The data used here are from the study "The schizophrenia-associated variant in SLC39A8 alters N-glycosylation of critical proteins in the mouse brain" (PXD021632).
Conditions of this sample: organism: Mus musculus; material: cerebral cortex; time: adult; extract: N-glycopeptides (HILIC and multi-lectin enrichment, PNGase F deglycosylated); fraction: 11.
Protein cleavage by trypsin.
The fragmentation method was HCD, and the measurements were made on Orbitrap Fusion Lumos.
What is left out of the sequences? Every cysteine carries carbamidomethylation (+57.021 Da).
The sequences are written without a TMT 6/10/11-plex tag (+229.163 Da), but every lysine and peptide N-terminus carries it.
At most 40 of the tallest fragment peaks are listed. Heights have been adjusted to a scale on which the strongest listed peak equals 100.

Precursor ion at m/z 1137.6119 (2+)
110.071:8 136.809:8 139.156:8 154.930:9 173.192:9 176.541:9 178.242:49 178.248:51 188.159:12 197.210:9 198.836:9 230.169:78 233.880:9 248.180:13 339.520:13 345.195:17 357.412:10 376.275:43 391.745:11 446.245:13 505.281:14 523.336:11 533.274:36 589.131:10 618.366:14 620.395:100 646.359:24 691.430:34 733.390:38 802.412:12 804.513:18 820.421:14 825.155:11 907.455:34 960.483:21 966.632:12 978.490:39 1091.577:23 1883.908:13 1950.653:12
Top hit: N[Deamidated]TSLSSSAIYTDLAPFK
Probability correct: 99%
PTMs: deamidation on N1; Mass error: -4.6 ppm; Share of listed intensity explained: 65%; Bonds covered: 13 of 16; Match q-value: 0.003; Observed mass: 2273.209 Da; Order not fixed by the main ion series: Y10-D12, P15-F16
Interpreted peaks: 620.395 y3+, 230.169 tag ion, 376.275 y1+, 978.490 b8+, 733.390 b5+, 533.274 b3+, 907.455 b7+, 691.430 y4+, 646.359 b4+, 1091.577 b9+, 960.483 b8-H2O+, 804.513 y5+, 345.195 b1+, 618.366 a4+, 820.421 b6+, 505.281 a3+, 446.245 b2+, 802.412 b6-H2O+